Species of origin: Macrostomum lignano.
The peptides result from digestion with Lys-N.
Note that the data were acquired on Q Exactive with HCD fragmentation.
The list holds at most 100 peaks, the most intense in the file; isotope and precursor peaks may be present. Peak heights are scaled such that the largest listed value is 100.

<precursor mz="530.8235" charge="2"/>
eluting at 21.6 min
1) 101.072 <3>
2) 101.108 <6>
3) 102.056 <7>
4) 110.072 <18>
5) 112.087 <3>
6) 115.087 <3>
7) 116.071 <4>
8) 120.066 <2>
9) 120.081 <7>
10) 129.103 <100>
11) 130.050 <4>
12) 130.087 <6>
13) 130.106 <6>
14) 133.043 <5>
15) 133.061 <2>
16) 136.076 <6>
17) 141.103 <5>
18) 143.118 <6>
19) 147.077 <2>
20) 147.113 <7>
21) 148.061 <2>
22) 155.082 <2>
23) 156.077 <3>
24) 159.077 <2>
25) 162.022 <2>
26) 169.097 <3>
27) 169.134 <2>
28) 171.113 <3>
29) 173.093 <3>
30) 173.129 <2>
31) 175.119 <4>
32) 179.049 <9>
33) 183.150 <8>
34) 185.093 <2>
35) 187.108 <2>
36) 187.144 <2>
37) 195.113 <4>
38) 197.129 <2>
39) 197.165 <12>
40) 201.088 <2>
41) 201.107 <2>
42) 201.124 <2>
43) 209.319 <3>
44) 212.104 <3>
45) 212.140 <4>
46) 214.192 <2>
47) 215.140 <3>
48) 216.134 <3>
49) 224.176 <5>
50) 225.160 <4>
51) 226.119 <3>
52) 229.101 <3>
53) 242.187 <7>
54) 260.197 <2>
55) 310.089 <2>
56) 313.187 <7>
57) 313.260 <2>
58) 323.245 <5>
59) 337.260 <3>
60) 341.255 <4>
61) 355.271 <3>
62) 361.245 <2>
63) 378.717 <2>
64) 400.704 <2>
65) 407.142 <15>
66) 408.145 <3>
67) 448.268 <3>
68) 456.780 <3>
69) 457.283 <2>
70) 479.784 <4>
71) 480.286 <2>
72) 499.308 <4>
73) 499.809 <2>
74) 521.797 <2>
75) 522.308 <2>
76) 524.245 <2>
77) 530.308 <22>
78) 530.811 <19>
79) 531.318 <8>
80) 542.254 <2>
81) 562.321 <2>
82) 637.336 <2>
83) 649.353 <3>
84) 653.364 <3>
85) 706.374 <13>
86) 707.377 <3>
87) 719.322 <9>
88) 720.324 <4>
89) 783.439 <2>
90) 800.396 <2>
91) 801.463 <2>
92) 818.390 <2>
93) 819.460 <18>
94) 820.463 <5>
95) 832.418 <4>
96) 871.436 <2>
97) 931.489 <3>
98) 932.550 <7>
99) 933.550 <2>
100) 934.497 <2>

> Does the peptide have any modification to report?
Nope.

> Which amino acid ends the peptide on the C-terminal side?
K, lysine.

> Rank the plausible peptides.
KLLGSGGSTLK, probability 0.99

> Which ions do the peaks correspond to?
147.113 y1; 260.197 y2; 361.245 y3; 562.321 y6; 649.353 y7; 706.374 y8; 819.460 y9; 932.550 y10; 242.187 b2; 355.271 b3; 129.103 y1-H2O; 130.087 y1-NH3; 224.176 b2-H2O; 225.160 b2-NH3; 337.260 b3-H2O; 783.439 b9-H2O; 101.108 a1; 214.192 a2; 522.308 parent-NH3^2; 130.106 y1-H2O+i; 707.377 y8+i; 820.463 y9+i; 933.550 y10+i

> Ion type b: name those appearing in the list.
b2 and b3.

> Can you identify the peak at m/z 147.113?
m/z 147.113 = y1; the last residue (K), charge 1+.

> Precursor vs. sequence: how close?
The calculated value is m/z 530.8217, and the resulting error is +3.4 ppm.

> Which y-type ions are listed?
y1, y2, y3, y6, y7, y8, y9 and y10.